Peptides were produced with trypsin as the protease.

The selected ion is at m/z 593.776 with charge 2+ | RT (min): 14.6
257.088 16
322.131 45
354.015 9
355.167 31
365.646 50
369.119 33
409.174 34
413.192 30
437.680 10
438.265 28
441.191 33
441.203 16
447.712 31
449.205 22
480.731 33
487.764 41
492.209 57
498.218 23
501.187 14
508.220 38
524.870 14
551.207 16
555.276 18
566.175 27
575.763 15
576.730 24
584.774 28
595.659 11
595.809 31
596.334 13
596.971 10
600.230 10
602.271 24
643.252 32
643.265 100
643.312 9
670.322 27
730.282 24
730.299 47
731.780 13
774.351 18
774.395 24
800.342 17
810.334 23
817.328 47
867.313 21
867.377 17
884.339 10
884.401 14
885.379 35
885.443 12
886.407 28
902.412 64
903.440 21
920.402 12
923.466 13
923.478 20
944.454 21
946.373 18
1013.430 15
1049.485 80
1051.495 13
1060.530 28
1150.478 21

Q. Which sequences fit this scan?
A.
  HFQEY(ph)VKR, 99%

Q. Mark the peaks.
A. 1049.485: y7; 902.412: y6; 885.379: y6-NH3; 413.192: b3; 584.774: precursor-H2O++; 867.313: b6-NH3; 774.351: y5; 884.401: y6-H2O; 884.339: b6

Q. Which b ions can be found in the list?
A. b3 and b6.

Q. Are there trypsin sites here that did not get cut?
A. Total missed: 1 (after K7).

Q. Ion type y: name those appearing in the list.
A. y5, y6 and y7.

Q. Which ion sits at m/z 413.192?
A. That peak, m/z 413.192, is b3: the first 3 residues (HFQ), charge 1+.